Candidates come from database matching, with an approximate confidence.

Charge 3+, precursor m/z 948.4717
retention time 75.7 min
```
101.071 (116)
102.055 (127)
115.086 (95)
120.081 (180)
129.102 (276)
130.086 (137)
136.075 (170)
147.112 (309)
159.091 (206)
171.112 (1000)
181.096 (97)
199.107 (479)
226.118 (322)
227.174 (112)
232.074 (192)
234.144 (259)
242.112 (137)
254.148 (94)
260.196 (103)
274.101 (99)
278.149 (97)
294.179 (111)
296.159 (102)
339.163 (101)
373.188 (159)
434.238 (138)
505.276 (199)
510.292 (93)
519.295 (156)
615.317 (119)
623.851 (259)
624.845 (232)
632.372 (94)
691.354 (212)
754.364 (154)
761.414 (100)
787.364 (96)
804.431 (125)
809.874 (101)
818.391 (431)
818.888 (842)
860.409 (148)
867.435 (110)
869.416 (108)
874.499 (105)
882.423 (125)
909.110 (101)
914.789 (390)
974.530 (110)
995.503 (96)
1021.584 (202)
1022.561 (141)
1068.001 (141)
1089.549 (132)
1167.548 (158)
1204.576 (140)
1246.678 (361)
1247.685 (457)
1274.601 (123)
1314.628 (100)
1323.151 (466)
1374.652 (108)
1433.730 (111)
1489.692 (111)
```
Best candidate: TPPTLAQFQEQIDSYEKLYEEVSK (90%)
Share of listed intensity explained: 43% | Protein: Dynein axonemal heavy chain 17 (DNAH17, Q9UFH2) | Taxon: Homo sapiens | Stretches of unproven order: T4-L5, A6-Q7, F8-I12, S14-K17, Y19-V22
What each peak is: 147.112 is y1+, 234.144 is y2+, 754.364 is y6+, 867.435 is y7+, 1374.652 is y11+, 1489.692 is y12+, 1068.001 is y17++, 1167.548 is y19++, 1274.601 is y21++, 1323.151 is y22++, 914.789 is y23+++, 199.107 is b2+, 296.159 is b3+, 510.292 is b5+, 129.102 is y1-H2O+, 130.086 is y1-NH3+, 1314.628 is y22-NH3++, 181.096 is b2-H2O+, 278.149 is b3-H2O+, 171.112 is a2+, 101.071 is Q immonium, 102.055 is E immonium, 120.081 is F immonium, 136.075 is Y immonium

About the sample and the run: The sample was obtained from Homo sapiens. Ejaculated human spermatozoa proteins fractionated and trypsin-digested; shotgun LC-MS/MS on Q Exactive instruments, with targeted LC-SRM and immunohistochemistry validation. Experimental condition: material: ejaculated spermatozoa. The sample was digested using trypsin. Note that fragmentation was by HCD.